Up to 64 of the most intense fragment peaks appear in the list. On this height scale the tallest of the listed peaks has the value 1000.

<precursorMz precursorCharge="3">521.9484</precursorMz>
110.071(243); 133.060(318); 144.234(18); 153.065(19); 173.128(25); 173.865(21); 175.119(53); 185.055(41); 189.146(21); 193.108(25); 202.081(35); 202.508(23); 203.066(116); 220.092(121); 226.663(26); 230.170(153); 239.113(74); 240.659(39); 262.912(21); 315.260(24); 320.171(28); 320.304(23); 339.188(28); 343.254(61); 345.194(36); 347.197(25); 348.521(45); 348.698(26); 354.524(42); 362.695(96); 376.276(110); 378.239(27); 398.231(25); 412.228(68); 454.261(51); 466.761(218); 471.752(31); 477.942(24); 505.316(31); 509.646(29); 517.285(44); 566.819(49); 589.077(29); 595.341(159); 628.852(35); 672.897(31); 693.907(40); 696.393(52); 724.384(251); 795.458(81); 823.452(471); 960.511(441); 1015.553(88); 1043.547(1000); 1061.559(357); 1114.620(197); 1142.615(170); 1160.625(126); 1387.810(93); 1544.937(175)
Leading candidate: (tmt)-LHDEVHTVIASN
Confidence: almost certain
Other contenders: none
Modifications: a TMT 6/10/11-plex tag on the N-terminus
Intensity explained: 70%
Bonds covered: 10 of 11
Neutral mass: 1562.823 Da
Cleavage: one end was not made by the enzyme
Fragment assignments:
110.071(243) = H immonium; 133.060(318) = y1; 144.234(18) = ?; 153.065(19) = ?; 173.128(25) = ?; 173.865(21) = ?; 175.119(53) = ?; 185.055(41) = ?; 189.146(21) = ?; 193.108(25) = ?; 202.081(35) = y2-H2O; 202.508(23) = ?; 203.066(116) = y2-NH3; 220.092(121) = y2; 226.663(26) = ?; 230.170(153) = intact tag; 239.113(74) = internal HT; 240.659(39) = b2^2; 262.912(21) = ?; 315.260(24) = a1; 320.171(28) = ?; 320.304(23) = ?; 339.188(28) = ?; 343.254(61) = b1; 345.194(36) = ?; 347.197(25) = ?; 348.521(45) = ?; 348.698(26) = ?; 354.524(42) = ?; 362.695(96) = b4^2; 376.276(110) = ?; 378.239(27) = ?; 398.231(25) = ?; 412.228(68) = b5^2; 454.261(51) = ?; 466.761(218) = ?; 471.752(31) = b6-H2O^2; 477.942(24) = ?; 505.316(31) = ?; 509.646(29) = ?; 517.285(44) = ?; 566.819(49) = ?; 589.077(29) = ?; 595.341(159) = b3; 628.852(35) = ?; 672.897(31) = ?; 693.907(40) = ?; 696.393(52) = ?; 724.384(251) = b4; 795.458(81) = a5; 823.452(471) = b5; 960.511(441) = b6; 1015.553(88) = ?; 1043.547(1000) = b7-H2O; 1061.559(357) = b7; 1114.620(197) = ?; 1142.615(170) = b8-H2O; 1160.625(126) = b8; 1387.810(93) = ?; 1544.937(175) = ?

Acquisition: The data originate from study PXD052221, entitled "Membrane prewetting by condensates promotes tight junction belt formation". The sample was prepared from Canis lupus familiaris. Proteins were cut into peptides with trypsin. Acquisition was done on Orbitrap Fusion Lumos.